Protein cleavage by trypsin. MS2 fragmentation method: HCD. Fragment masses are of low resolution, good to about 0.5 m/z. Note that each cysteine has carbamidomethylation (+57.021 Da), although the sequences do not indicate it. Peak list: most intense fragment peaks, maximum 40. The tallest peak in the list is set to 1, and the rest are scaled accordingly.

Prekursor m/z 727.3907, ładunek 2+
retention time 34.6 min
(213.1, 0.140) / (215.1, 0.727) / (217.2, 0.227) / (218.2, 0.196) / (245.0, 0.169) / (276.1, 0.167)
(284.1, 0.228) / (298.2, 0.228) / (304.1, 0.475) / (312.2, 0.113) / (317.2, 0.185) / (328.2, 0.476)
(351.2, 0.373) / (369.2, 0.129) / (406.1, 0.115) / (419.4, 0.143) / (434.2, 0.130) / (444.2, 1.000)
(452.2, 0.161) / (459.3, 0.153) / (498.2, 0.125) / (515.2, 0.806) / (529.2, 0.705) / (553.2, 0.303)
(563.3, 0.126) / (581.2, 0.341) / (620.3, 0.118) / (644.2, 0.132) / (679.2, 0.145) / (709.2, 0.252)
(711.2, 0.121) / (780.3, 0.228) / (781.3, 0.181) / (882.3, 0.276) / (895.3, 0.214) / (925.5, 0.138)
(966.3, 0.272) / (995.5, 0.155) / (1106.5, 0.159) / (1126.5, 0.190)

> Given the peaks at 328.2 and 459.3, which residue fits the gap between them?
It works out to 131.1, which fits methionine (M) (residue mass 131.0).

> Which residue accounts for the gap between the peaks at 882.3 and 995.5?
Spacing 113.2 -> leucine or isoleucine (L/I), residue mass 113.1.

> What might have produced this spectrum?
TIIMITHDPDVAK
Probability correct: 99%

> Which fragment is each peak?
{"b2": 215.1, "y3": 317.2, "b3": 328.2, "b4": 459.3, "y9++": 498.2, "y5": 529.2, "y11++": 620.3, "y6": 644.2, "y8": 882.3, "b8": 925.5, "y9": 995.5, "y10": 1126.5}

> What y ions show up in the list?
y3, y5, y6, y8, y9, y10 and y11.

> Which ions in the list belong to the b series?
b2, b3, b4 and b8.